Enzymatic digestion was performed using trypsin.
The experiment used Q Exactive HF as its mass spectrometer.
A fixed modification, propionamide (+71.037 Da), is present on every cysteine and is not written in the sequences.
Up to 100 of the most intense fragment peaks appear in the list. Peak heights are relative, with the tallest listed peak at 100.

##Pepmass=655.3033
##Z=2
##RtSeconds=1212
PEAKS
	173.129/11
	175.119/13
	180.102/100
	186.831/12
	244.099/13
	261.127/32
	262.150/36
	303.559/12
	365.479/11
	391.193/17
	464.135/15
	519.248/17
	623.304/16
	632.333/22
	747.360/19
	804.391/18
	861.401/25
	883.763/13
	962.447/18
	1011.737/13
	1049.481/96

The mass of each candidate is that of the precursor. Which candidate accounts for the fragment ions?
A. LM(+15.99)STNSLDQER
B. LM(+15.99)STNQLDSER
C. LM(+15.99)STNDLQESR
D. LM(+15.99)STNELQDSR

C = LM(+15.99)STNDLQESR. Matched b and y ions stand at 6 for A, 8 for B, 10 for C and 7 for D.

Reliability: 99%
Matched peaks: {"175.119": "y1", "261.127": "b2", "262.150": "y2", "391.193": "y3", "519.248": "y4", "623.304": "precursor-CH4SO 2+", "632.333": "y5", "747.360": "y6", "861.401": "y7", "962.447": "y8", "1049.481": "y9"}